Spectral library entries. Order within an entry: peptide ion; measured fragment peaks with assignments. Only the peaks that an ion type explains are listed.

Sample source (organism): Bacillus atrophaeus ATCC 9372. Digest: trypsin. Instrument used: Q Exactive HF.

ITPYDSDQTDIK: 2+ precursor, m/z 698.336
129.102 106 y1-H2O
130.086 82 y1-NH3
147.112 164 y1
187.144 428 a2
199.106 68 internal TP
215.139 209 b2
233.127 555 internal PY-CO
260.196 318 y2
261.121 182 internal PY
376.148 209 internal PYD
591.270 999 y10 2+
641.797 104 y11 2+
806.383 294 y7
921.410 610 y8
1084.473 416 y9
1181.535 410 y10
Match confidence: 99%

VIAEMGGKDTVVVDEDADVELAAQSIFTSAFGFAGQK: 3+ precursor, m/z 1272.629
284.197 55 b3
314.172 99 internal IAE
332.193 328 y3
344.145 87 internal VDE
360.102 88 internal DED
403.229 483 y4
413.238 114 b4
431.139 77 internal DEDA
544.279 61 b5
550.297 178 y5
607.318 656 y6
754.388 498 y7
825.425 382 y8
865.409 57 b17 2+
912.456 556 y9
922.931 190 b18 2+
984.473 57 b10-H2O
1002.492 153 b10
1013.503 612 y10
1036.979 75 b20 2+
1083.542 122 b11-H2O
1084.532 60 b11-NH3
1101.559 509 b11
1142.556 68 y11-H2O
1160.572 999 y11
1200.628 480 b12
1299.695 457 b13
1343.650 66 y13-NH3
1360.687 644 y13
1414.716 153 b14
1471.727 163 y14-NH3
1488.744 315 y14
1541.769 62 y15-H2O
1542.765 77 y15-NH3
1543.772 124 b15
1559.790 759 y15
1630.819 315 y16
1729.829 68 b17
1743.891 98 y17
1844.872 141 b18
1872.961 104 y18
Match confidence: 99%

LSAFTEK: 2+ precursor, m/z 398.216
84.081 46 imm. K-NH3
86.097 999 imm. L/I
102.055 15 imm. E
120.081 48 imm. F
129.102 54 y1-H2O
130.086 24 y1-NH3
131.081 10 internal SA-CO
147.112 59 y1
159.076 16 internal SA
173.128 164 a2
183.113 47 b2-H2O
191.118 19 internal AF-CO
201.123 86 b2
219.112 14 internal AF
254.148 20 b3-H2O
258.144 42 y2-H2O
276.154 55 y2
302.150 17 internal AFT-H2O
306.144 21 internal SAF
320.160 16 internal AFT
377.202 103 y3
407.189 14 internal SAFT
506.259 16 y4-H2O
524.272 58 y4
595.307 99 y5
682.339 77 y6
Match confidence: 99%

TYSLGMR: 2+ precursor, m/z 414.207
74.060 131 a1
86.097 340 imm. L/I
136.075 336 imm. Y
158.092 50 y1-NH3
175.118 166 y1
237.123 999 a2
265.117 127 b2
346.155 41 y3-NH3
363.179 174 y3
476.262 69 y4
563.296 649 y5
Match confidence: 99%

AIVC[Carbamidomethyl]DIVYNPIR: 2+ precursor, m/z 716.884
133.043 103 imm. C(cam)
136.076 157 imm. Y
157.133 697 a2
175.118 186 y1
185.128 991 b2
232.110 96 internal VC[Carbamidomethyl]-CO
260.105 241 internal VC[Carbamidomethyl]
276.064 210 internal C[Carbamidomethyl]D
284.195 213 b3
368.229 108 y3-NH3
375.132 406 internal VC[Carbamidomethyl]D
385.255 360 y3
389.148 208 internal C[Carbamidomethyl]DI
482.270 71 y4-NH3
488.214 175 internal IVC[Carbamidomethyl]D
499.298 303 y4
541.243 37 b5-H2O
559.253 122 b5
644.338 32 a6
645.334 41 y5-NH3
662.360 868 y5
672.333 59 b6
708.364 30 p-NH3 2+
761.428 965 y6
874.511 598 y7
989.539 915 y8
1149.570 999 y9
1248.640 432 y10
Match confidence: 99%

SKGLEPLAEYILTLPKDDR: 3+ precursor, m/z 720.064
158.092 44 y1-NH3
171.113 143 internal GL
175.119 360 y1
183.149 114 internal PL-CO
186.124 163 internal KG
187.144 47 internal LT-CO
197.127 76 internal LT-H2O
198.124 68 b2-H2O
199.107 55 b2-NH3
199.180 116 internal IL-CO
211.144 116 internal PL
215.139 95 internal LT
216.134 256 b2
227.175 128 internal IL
282.180 79 internal PLA
290.145 564 y2
300.155 49 internal GLE
315.664 108 y5 2+
358.244 78 a4
364.148 73 internal AEY
386.238 81 b4
405.170 62 y3
411.225 136 internal EPLA
479.272 44 y8 2+
497.267 48 b5-H2O
515.283 168 b5
533.271 54 y4
544.777 69 b10 2+
574.284 158 internal PLAEY
613.302 63 y5-NH3
617.341 65 y10 2+
630.319 999 y5
717.378 65 y12 2+
717.881 93 y12 2+ 13C
725.423 54 b7
743.403 357 y6
796.447 63 b8
813.446 44 b15 2+
822.456 391 y14 2+
844.452 676 y7
877.961 59 y15-H2O 2+
886.970 46 y15 2+
925.501 214 b9
943.508 43 y16 2+
957.536 708 y8
972.023 67 y17 2+
1070.618 284 y9
1088.565 252 b10
1201.626 132 b11
1233.678 208 y10
1362.732 164 y11
1433.744 97 y12
1643.892 63 y14
Match confidence: 99%